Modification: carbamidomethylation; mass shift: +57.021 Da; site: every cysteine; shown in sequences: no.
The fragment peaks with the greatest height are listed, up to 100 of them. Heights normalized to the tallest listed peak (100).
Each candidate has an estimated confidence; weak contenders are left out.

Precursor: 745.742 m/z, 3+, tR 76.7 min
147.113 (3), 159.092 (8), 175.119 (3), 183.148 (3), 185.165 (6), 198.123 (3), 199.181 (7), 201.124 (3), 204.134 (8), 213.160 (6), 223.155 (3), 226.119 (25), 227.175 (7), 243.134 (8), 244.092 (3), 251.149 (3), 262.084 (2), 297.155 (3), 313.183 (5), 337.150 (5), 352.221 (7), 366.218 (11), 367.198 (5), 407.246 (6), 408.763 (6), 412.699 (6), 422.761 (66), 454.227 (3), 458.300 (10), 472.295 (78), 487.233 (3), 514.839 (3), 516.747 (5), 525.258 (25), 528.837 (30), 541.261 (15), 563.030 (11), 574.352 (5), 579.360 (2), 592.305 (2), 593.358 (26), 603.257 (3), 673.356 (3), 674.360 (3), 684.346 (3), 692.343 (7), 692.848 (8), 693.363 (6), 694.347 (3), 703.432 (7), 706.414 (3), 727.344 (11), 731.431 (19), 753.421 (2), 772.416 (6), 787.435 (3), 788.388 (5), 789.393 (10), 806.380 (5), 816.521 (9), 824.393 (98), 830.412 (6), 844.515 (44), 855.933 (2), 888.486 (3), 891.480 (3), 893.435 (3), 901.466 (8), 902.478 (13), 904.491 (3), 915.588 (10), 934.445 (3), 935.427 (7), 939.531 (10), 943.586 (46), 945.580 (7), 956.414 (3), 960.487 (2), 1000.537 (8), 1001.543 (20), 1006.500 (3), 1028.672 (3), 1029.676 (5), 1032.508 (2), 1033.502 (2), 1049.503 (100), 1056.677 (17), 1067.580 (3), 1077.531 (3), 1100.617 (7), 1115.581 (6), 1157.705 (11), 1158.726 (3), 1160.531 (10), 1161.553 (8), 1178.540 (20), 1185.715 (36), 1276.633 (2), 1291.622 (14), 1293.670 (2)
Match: HLRPGGILVLEPQPWSSYGK as its M+1 isotope
Match probability: 0.90
PTMs: none | Molecular formula: C104H160N28O27 | Calculated monoisotopic mass: 2233.2008 Da | Explained intensity: 74% | Backbone bonds with an ion: 14 of 19 | From protein: 7SK snRNA methylphosphate capping enzyme (MEPCE, Q7L2J0) | Precursor neutral mass: 2234.204 Da (M+1 peak) | Stretches of unproven order: H1-L2, P4-I7, P12-Q13
What each peak is:
147.113	y1
204.134	y2
367.198	y3
454.227	y4
541.261	y5
727.344	y6
824.393	y7
412.699	y7 2+
1049.503	y9
525.258	y9 2+
1178.540	y10
1291.622	y11
251.149	b2
407.246	b3
731.431	b7
366.218	b7 2+
844.515	b8
422.761	b8 2+
943.586	b9
472.295	b9 2+
1056.677	b10
528.837	b10 2+
1185.715	b11
593.358	b11 2+
806.380	y7-H2O
934.445	y8-H2O
935.427	y8-NH3
516.747	y9-NH3 2+
1160.531	y10-H2O
223.155	a2
703.432	a7
816.521	a8
915.588	a9
1028.672	a10
185.165	internal-LV-CO
198.123	internal-PQ-CO
199.181	internal-IL-CO
213.160	internal-LV
226.119	internal-PQ
227.175	internal-IL
243.134	internal-LE
159.092	imm W
1029.676	a10 isotope

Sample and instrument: The sample originates from Homo sapiens. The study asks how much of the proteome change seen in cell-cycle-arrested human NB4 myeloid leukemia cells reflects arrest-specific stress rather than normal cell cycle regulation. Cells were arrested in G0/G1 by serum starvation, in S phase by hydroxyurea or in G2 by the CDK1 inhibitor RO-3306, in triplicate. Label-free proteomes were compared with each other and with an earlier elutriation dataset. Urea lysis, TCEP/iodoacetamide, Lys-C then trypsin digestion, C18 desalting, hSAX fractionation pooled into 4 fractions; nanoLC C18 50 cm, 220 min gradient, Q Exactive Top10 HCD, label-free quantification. Recorded for this sample: strain: NB4; material: cells; medium: RPMI-1640; method: label-free nanoLC-MS/MS, Q Exactive, Top10 HCD. Enzymatic digestion was performed using trypsin. Dissociation method: HCD.